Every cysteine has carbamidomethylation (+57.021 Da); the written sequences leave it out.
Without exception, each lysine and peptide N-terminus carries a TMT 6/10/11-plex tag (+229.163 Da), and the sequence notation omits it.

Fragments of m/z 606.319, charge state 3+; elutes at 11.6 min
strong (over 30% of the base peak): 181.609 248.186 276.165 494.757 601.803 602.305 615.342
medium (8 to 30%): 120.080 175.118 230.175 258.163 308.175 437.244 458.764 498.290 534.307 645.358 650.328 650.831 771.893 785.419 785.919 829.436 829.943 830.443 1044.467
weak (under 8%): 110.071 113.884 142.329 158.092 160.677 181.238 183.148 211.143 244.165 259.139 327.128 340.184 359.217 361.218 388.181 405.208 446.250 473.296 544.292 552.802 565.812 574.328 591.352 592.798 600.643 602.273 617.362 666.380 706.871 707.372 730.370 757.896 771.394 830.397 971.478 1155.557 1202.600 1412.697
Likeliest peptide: ERFPNDVDPIETR (prob. 99%)
Modifications: only the fixed ones | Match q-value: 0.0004 | Organism: Escherichia coli | Precursor neutral mass: 1815.935 Da | Order not shown by the fragments: P4-N5
Explained peaks: F immonium at 120.080, y1-NH3 at 158.092, y1 at 175.118, internal-PI-CO at 183.148, internal-PI at 211.143, b2++ at 258.163, y2-NH3 at 259.139, y2 at 276.165, y5++ at 308.175, internal-PND at 327.128, internal-PIE at 340.184, b1 at 359.217, y3-NH3 at 388.181, y3 at 405.208, b5++ at 437.244, b6++ at 494.757, b2-NH3 at 498.290, b7++ at 544.292, b8-H2O++ at 592.798, precursor-NH3+++ at 600.643, b8++ at 601.803, b8++ M+1 at 602.305, y5 at 615.342, b3-NH3 at 645.358, b9++ at 650.328, b9++ M+1 at 650.831, b10++ at 706.871, b10++ M+1 at 707.372, y6 at 730.370, b11++ at 771.394, y7 at 829.436, b6-NH3 at 971.478, y10 at 1155.557, b8 at 1202.600

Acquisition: Biological source: Escherichia coli. The sample: strain: DH5-alpha; material: cell lysate digest; medium: LB broth. Enzyme: trypsin. Which instrument and fragmentation? Orbitrap Fusion and HCD.